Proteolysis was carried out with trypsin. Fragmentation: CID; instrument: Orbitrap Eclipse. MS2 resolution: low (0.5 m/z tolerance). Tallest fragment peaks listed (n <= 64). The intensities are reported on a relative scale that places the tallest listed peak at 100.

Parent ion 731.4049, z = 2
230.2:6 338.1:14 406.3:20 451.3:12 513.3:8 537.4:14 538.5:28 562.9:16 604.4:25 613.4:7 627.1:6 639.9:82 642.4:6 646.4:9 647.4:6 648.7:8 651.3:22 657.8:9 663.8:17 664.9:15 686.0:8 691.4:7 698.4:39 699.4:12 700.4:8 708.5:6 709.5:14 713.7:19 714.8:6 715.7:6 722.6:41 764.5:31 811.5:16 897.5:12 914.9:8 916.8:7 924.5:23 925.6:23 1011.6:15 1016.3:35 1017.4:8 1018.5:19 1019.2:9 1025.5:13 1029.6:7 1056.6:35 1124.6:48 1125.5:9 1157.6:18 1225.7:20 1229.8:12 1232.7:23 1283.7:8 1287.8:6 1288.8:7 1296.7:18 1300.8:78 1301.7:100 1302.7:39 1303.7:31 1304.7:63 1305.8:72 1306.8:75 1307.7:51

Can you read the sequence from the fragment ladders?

Converting the precursor at m/z 731.4049 (2+) to neutral mass gives 1460.795 Da.

y ions read from the C-terminal end; the starting point is water plus a proton (19.018):
y1 451.3: +432.3 = K(+304.21)
y2 538.5: +87.2 = S
y3 698.4: +159.9 = C(+57.02)
y4 811.5: +113.1 = L/I
y5 925.6: +114.1 = N
y6 1056.6: +131.0 = M
Step from the final y ion to the whole peptide (MH+): 405.2 = T with the terminal +304.21

b series | from N-terminus | start H+ (1.007):
b1 406.3: +405.3 = T with the terminal +304.21
b2 537.4: +131.1 = M
b3 651.3: +113.9 = N
b4 764.5: +113.2 = L/I
b5 924.5: +160.0 = C(+57.02)
b6 1011.6: +87.1 = S
(MH+ - H2O) less the final b ion: 432.2 = K(+304.21)

(+304.21)-TMNLC(+57.02)SK(+304.21), calculated mass 1460.798 Da, is the peptide that was matched. The masses do not tell L from I, so that choice is not read from the ladders.

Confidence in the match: 99%
Ion assignments:
mz,ion
406.3,b1
451.3,y1
537.4,b2
538.5,y2
651.3,b3
698.4,y3
699.4,y3 M+1
722.6,precursor-H2O²⁺
764.5,b4
811.5,y4
924.5,b5
925.6,y5
1011.6,b6
1056.6,y6